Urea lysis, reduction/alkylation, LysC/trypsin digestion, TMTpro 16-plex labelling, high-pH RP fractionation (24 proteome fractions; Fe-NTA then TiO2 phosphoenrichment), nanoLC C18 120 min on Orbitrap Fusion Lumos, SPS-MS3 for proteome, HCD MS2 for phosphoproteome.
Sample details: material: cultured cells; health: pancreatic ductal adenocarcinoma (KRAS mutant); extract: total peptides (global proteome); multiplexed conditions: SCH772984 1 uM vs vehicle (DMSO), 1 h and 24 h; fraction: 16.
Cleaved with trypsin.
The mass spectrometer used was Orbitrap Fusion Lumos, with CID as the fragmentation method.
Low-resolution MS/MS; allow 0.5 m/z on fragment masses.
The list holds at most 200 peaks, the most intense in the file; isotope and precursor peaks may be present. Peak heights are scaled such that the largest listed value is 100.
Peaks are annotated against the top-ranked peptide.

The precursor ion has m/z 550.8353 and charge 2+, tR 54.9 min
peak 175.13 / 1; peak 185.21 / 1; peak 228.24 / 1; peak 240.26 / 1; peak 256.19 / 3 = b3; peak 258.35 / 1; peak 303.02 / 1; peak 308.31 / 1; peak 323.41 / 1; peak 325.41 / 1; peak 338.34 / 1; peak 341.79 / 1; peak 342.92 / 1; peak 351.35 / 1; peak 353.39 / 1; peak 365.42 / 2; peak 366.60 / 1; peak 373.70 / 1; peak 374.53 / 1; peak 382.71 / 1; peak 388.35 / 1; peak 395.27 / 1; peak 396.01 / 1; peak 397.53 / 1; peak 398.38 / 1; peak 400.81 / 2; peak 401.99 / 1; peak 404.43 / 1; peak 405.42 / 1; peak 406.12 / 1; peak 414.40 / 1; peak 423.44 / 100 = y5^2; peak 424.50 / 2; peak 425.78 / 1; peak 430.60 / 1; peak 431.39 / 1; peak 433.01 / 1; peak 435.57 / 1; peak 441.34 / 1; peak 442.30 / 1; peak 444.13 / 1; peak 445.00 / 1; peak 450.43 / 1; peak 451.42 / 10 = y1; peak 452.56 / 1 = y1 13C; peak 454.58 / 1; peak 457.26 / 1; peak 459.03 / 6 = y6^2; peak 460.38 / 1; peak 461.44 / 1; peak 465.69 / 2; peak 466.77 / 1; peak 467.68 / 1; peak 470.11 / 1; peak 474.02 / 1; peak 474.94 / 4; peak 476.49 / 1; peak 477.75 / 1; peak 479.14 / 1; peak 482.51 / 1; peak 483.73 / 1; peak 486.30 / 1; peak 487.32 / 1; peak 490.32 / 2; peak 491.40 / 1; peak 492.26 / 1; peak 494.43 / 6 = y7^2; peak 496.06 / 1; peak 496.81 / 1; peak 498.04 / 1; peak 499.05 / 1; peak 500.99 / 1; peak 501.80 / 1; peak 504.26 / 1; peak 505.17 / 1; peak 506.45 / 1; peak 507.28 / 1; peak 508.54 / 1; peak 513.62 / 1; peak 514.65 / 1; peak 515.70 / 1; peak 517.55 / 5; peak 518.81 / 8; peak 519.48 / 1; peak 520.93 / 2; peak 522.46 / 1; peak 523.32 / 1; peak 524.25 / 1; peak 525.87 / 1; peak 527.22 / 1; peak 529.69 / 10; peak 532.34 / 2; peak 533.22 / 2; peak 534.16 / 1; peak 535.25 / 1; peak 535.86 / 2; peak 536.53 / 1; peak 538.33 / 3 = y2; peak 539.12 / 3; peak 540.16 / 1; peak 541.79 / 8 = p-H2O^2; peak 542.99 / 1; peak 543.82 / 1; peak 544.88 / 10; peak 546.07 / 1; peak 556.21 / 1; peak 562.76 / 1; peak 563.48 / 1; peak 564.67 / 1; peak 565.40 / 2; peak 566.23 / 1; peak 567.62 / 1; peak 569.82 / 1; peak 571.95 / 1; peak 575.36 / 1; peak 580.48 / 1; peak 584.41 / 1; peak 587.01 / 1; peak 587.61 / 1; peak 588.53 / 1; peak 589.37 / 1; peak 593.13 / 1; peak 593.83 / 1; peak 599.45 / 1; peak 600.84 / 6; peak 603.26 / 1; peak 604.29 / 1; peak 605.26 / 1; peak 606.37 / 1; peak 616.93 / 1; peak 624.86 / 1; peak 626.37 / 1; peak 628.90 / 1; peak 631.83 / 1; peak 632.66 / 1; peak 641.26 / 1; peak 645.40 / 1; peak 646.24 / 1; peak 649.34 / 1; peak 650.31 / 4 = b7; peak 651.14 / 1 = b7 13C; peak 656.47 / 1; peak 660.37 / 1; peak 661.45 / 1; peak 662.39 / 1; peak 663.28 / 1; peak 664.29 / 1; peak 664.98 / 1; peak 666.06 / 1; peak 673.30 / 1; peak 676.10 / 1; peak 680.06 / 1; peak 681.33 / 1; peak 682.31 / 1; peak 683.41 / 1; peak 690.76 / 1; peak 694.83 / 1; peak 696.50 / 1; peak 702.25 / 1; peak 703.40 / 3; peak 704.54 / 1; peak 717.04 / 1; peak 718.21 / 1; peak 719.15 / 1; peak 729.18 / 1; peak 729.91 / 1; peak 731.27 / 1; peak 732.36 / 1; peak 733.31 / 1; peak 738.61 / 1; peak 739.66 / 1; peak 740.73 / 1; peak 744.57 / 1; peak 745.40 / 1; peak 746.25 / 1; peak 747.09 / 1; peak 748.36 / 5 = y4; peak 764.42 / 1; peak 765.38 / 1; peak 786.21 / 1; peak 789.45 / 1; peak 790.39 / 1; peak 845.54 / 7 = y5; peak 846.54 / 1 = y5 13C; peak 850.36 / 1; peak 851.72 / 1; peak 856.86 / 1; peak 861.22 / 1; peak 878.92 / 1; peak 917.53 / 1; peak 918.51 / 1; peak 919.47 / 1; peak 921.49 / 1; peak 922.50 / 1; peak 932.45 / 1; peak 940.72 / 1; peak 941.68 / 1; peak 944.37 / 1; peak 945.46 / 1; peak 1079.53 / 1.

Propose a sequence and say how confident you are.
* [+42.0106]-AAAPPLSK[+304.2071], 99%

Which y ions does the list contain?
y1, y2, y4, y5, y6 and y7.

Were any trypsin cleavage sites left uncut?
It has none.

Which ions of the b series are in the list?
b3 and b7.

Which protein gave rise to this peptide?
BUD13 homolog (BUD13, Q9BRD0), residues 2 to 9.